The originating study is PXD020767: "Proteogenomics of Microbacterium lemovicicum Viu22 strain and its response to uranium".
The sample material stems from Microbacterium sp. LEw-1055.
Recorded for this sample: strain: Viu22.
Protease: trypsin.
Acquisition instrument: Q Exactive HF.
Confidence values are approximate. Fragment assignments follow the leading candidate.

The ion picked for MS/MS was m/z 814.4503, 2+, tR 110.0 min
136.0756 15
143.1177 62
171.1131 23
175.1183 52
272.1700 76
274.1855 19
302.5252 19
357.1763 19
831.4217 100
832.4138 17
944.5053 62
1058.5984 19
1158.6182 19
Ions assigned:
- 175.1183: y1 +R
- 274.1855: y2 +V
- 831.4217: y7
- 944.5053: y8 +L
- 1158.6182: y10 +TI
- 171.1131: b2 +GI
- 357.1763: b4 +AD
- 143.1177: a2
Plausible peptides: {"GIADLTILGEEIEVR": "very high, 99%"}
Molecular formula: C71H122N18O25; Monoisotopic mass: 1626.8829 Da; Backbone bonds with an ion: 7 of 14; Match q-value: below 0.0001; Neutral mass: 1626.886 Da